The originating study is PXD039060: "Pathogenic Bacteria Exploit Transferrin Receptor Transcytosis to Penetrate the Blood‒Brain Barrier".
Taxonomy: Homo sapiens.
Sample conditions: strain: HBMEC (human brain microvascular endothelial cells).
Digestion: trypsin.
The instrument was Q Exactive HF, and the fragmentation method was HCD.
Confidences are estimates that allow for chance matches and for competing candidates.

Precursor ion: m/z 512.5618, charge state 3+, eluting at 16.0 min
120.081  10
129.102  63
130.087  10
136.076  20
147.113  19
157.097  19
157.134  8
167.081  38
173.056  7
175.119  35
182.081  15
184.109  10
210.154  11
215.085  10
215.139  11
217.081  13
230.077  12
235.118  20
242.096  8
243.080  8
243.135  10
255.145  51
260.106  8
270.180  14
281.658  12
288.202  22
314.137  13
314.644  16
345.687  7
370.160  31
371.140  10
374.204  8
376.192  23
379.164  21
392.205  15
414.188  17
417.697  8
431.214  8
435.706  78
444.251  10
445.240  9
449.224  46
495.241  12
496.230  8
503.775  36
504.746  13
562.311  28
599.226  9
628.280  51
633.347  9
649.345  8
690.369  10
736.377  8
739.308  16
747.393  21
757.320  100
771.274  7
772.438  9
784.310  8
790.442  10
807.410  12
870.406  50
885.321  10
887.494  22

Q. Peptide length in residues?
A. 16 amino acid residues.

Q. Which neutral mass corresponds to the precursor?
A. Taking the proton mass 1.00728 off the m/z and then multiplying by 3 gives 1534.664 Da.

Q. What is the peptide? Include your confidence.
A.
  QMQGGDGDGGALGHHV: 99%

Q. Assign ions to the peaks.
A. 230.077 GGD internal | 242.096 b2-H2O | 243.080 b2-NH3 | 255.145 y2 | 260.106 b2 | 281.658 y5 2+ | 345.687 y7 2+ | 371.140 b3-NH3 | 392.205 y3 | 431.214 y4-H2O | 449.224 y4 | 562.311 y5 | 599.226 b6-H2O | 633.347 y6 | 690.369 y7 | 747.393 y8 | 771.274 b8-H2O | 885.321 b10-H2O

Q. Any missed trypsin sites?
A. No missed sites.

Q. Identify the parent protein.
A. Septin-2 (SEPTIN2, Q15019), residues 346 to 361.